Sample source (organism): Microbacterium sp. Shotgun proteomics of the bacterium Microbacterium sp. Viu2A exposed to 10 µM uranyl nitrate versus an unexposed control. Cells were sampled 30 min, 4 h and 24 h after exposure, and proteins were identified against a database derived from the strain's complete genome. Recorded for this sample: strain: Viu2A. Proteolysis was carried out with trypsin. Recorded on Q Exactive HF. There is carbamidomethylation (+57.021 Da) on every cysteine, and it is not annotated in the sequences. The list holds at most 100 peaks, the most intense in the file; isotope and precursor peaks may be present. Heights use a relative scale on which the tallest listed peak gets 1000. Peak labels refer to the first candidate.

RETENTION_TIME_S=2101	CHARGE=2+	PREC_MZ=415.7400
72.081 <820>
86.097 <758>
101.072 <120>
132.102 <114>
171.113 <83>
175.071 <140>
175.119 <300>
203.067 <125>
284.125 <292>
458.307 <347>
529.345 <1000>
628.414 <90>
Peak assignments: 175.119 y1, 458.307 y4, 529.345 y5, 628.414 y6, 203.067 b2, 284.125 b3-H2O, 175.071 a2, 171.113 internal-VA, 72.081 imm(V), 86.097 imm(L/I)
Putative peptide: DSVAVIAR - 99%
Calculated monoisotopic mass: 829.4658 Da | Error: -0.4 ppm | Share of listed intensity explained: 94% | Bond coverage: 4 of 7 | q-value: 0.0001 | Neutral mass: 829.465 Da | Order taken from the database: D1-S2, V5-A7